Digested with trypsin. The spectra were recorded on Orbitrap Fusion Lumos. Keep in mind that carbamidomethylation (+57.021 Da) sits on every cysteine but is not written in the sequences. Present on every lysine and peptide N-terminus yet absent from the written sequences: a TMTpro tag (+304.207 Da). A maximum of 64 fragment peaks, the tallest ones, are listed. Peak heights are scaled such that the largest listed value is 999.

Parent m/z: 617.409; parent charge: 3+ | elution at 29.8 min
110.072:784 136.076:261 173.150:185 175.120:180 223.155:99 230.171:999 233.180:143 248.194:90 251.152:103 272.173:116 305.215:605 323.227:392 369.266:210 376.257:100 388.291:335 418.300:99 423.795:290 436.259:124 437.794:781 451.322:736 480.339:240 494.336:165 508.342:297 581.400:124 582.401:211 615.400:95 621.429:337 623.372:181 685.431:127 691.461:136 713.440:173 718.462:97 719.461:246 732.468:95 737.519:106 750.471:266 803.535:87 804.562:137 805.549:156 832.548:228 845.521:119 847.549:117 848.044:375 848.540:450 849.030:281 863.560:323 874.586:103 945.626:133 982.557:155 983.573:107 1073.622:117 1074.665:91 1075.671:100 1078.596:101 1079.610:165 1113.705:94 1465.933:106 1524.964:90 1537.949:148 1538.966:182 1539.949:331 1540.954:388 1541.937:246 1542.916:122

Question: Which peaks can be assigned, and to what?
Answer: {"imm. H": 110.07, "cleaved tag": 305.22, "b1++": 369.27, "b2++": 437.79, "y1": 451.32, "b3++": 494.34, "b5++": 615.40, "y3": 621.43, "y4-H2O": 732.47, "b1": 737.52, "y4": 750.47, "y5": 863.56, "b2": 874.59, "y7": 1113.71}

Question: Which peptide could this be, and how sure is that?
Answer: KHIIEGLK (0.99)

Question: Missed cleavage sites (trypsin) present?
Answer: Yes: after K1 (1 in all).